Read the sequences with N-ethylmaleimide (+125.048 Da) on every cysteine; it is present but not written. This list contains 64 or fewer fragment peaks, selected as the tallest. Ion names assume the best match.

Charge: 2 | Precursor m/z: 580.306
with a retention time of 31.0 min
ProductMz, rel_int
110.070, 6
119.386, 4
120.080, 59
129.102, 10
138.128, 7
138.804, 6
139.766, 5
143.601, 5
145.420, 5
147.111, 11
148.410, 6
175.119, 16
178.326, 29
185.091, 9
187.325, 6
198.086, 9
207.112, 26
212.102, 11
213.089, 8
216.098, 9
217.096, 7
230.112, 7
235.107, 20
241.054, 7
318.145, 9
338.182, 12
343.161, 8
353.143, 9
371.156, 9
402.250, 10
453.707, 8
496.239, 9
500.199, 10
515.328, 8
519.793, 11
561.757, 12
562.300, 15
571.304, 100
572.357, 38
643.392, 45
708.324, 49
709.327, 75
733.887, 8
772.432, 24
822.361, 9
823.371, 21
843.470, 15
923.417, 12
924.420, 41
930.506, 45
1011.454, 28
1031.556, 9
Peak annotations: 175.119 y1, 212.102 b2-H2O, 213.089 b2-NH3, 230.112 b2, 371.156 b4-NH3, 402.250 y3, 500.199 b5-NH3, 515.328 y4, 571.304 precursor-H2O(2+), 572.357 y5, 643.392 y6, 772.432 y7, 843.470 y8, 930.506 y9, 1031.556 y10
Proposed sequence: QTSAEAGLQVR
Reliability: very high, 99%
Also possible: none
PTMs: none; Formula: C47H82N16O18; Calculated monoisotopic mass: 1158.5993 Da; Matched intensity: 38%; Bonds covered: 9 of 10; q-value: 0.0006; Protein match: Uncharacterized protein (FGENESH: predicted gene_17.113, A0A0K3CP54); Location: 858-868

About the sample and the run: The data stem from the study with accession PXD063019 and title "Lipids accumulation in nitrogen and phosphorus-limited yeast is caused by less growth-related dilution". Organisms in this study: Yarrowia lipolytica and Rhodotorula toruloides. Digestion: trypsin. Acquired with HCD fragmentation.